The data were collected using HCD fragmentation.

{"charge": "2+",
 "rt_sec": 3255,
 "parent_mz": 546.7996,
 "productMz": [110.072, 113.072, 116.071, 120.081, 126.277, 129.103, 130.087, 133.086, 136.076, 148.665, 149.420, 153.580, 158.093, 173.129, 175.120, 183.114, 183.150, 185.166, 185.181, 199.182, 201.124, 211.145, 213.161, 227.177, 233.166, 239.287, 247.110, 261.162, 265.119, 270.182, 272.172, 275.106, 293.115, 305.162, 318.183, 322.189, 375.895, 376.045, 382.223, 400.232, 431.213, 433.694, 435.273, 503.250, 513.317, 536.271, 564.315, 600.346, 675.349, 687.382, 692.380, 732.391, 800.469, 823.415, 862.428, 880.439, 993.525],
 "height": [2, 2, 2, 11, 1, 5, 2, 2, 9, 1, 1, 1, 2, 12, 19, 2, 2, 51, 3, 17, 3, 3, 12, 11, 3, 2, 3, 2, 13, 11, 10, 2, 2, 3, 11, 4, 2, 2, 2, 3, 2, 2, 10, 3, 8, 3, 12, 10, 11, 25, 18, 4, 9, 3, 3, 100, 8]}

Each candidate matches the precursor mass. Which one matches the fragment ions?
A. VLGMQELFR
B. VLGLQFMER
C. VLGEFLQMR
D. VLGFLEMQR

The answer is A. Match counts for b and y ions: 10 for A, 6 for B, 6 for C and 6 for D.

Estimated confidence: 0.99
What each peak is: 175.120 y1+ +R | 322.189 y2+ +F | 435.273 y3+ +L | 564.315 y4+ +E | 692.380 y5+ +Q | 823.415 y6+ +M | 880.439 y7+ +G | 993.525 y8+ +L | 213.161 b2+ +VL | 270.182 b3+ +G | 158.093 y1-NH3+ | 305.162 y2-NH3+ | 675.349 y5-NH3+ | 862.428 y7-H2O+ | 185.166 a2+ | 233.166 int LF-CO | 261.162 int LF | 120.081 F immonium